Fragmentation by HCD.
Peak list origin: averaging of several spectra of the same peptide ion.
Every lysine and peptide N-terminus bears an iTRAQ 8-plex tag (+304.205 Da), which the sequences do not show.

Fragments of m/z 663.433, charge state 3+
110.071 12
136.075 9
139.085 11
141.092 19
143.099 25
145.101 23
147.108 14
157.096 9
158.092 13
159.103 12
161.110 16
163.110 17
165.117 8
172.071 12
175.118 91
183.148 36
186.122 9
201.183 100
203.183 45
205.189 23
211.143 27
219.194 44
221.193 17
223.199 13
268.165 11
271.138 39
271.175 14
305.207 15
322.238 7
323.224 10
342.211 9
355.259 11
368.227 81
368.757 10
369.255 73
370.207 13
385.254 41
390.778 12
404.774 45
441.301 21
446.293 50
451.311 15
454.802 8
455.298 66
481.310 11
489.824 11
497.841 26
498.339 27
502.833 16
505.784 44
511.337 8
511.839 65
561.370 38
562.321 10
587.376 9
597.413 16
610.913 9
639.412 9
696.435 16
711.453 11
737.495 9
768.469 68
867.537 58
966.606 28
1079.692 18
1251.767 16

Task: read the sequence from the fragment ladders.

At charge 3+, a precursor m/z of 663.433 gives a neutral mass of 1987.277 Da.

y-ion series, C-terminus onward, starting at 19.018 (water plus a proton):
y1 175.118: +156.100 = R
y3 385.254: +210.136 = a gap that could be L/I + P
y4 498.339: +113.085 = L/I
y5 597.413: +99.074 = V
y6 711.453: +114.040 = N
y7 768.469: +57.016 = G
y8 867.537: +99.068 = V
y9 966.606: +99.069 = V
y10 1079.692: +113.086 = L/I
y12 1251.767: +172.075 = a gap that could be A + T
Difference between MH+ and the last y ion: 736.52 = K(+304.21) with the terminal +304.21

From these steps alone: K[172.075]LVVGNVL[210.136]R. L stands for leucine or isoleucine, which have the same mass.

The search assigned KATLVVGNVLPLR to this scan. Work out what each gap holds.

- AT: calculated 172.085, observed 172.075
- PL: calculated 210.137, observed 210.136
Whole peptide: calculated 1987.277 Da, measured 1987.277.

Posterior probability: 0.99
Peak assignments: 157.096 = internal-VG | 158.092 = y1-NH3 | 172.071 = internal-GN | 175.118 = y1 | 183.148 = internal-LP-CO | 211.143 = internal-LP | 271.138 = internal-VGN | 271.175 = y2-NH3 | 305.207 = intact tag | 368.227 = y3-NH3 | 369.255 = b1 2+ | 370.207 = internal-VVGN | 385.254 = y3 | 404.774 = b2 2+ | 446.293 = b3-H2O 2+ | 455.298 = b3 2+ | 481.310 = y4-NH3 | 498.339 = y4 | 502.833 = b4-H2O 2+ | 511.839 = b4 2+ | 561.370 = b5 2+ | 597.413 = y5 | 610.913 = b6 2+ | 639.412 = b7 2+ | 696.435 = b8 2+ | 711.453 = y6 | 737.495 = b1 | 768.469 = y7 | 867.537 = y8 | 966.606 = y9 | 1079.692 = y10 | 1251.767 = y12